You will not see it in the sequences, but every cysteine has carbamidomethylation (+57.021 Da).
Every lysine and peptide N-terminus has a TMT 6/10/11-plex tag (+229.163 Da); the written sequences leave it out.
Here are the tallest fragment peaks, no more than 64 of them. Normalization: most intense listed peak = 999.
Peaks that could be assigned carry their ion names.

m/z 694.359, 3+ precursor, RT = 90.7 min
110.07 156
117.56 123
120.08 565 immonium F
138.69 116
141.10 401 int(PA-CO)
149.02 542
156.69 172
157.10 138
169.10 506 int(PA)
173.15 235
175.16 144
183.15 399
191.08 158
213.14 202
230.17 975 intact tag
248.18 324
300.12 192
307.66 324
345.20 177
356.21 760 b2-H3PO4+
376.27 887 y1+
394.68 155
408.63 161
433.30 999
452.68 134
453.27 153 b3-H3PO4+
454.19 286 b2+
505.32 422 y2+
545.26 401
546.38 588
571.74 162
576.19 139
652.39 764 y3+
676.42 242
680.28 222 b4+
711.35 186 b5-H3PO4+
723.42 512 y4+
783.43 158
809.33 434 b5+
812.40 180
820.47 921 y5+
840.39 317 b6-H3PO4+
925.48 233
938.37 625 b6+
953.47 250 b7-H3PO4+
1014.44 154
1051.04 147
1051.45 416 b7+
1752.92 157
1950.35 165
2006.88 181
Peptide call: GS(+79.97)PEEELPLPAFEK
Probability: 99%
Modifications: phosphorylation on S2
Molecular formula: C86[13C]8H148N17[15N]2O31P
Theoretical neutral mass: 2080.0535 Da
Bond coverage: 10 of 13
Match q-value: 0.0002
Source protein: Tight junction-associated protein 1 (TJAP1, Q5JTD0)
Species: Homo sapiens
Neutral mass: 2080.055 Da
Order not shown by the fragments: G1-S2, P3-E4, P8-L9

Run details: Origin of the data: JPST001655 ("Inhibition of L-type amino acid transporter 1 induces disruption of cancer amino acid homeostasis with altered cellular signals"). The origin of the sample is Homo sapiens. Conditions of this sample: material: biliary tract cancer cells; strain: KKU-100; time: 15 min; extract: Fe(III)-IMAC phosphopeptide enrichment. Digestion: trypsin. The measurements were made on Q Exactive.